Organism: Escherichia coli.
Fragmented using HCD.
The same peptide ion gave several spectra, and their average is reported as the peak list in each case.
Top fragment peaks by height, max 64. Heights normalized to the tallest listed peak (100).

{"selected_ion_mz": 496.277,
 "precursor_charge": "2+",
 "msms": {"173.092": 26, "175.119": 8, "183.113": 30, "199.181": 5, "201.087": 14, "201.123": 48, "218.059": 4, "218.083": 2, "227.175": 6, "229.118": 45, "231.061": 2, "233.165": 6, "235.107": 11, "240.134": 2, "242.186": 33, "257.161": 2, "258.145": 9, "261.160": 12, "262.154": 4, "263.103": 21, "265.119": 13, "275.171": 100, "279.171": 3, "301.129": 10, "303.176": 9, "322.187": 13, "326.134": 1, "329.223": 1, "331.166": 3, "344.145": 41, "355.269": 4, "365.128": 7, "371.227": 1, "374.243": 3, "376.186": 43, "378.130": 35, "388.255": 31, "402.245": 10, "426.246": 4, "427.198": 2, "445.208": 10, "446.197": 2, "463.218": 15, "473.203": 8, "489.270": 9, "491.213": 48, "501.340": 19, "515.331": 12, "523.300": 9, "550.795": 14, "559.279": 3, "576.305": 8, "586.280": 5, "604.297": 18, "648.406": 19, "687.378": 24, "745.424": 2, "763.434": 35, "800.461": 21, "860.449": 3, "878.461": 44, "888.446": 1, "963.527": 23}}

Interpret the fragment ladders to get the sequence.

The precursor ion at m/z 496.277 carries charge 2+, so its neutral mass is 990.539 Da.

Start at 19.018 (water plus a proton) and follow the y series from the C-terminus:
y2 275.171: +256.153 = perhaps K + Q (order unknown)
y3 388.255: +113.084 = L/I
y4 501.340: +113.085 = L/I
y5 648.406: +147.066 = F
y6 763.434: +115.028 = D
y7 878.461: +115.027 = D
Last y -> MH+ (whole peptide): 113.09 = L/I

The b-ion series, read from the N-terminus, with a start of 1.007 (one proton):
b2 229.118: +228.111 = perhaps D + L/I, or E + V, or M + P (order unknown)
b3 344.145: +115.027 = D
b4 491.213: +147.068 = F
b5 604.297: +113.084 = L/I
The gap from the last b ion to the whole peptide (MH+, less water) is 369.24, which corresponds to a stretch of undetermined residues

Result: LDDFLL[256.153], incomplete where a mass is shown. Leu and Ile weigh the same, so both are written L.

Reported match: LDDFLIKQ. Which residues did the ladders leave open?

KQ weighs 256.154, for the gap of 256.153.
Peptide mass: 990.539 Da (calculated).

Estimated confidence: high, 99%
Identified fragments: int(LI-CO) at 199.181; a2 at 201.123; int(LI) at 227.175; b2 at 229.118; int(DD) at 231.061; int(FL-CO) at 233.165; int(DF-CO) at 235.107; int(IK) at 242.186; y2-H2O at 257.161; y2-NH3 at 258.145; int(FL) at 261.160; int(DF) at 263.103; y2 at 275.171; b3-H2O at 326.134; b3 at 344.145; int(LIK) at 355.269; y3-NH3 at 371.227; int(FLI) at 374.243; int(DFL) at 376.186; int(DDF) at 378.130; y3 at 388.255; a4 at 463.218; b4-H2O at 473.203; int(DFLI) at 489.270; b4 at 491.213; y4 at 501.340; a5 at 576.305; b5 at 604.297; y5 at 648.406; y6-H2O at 745.424; y6 at 763.434; y7-H2O at 860.449; y7 at 878.461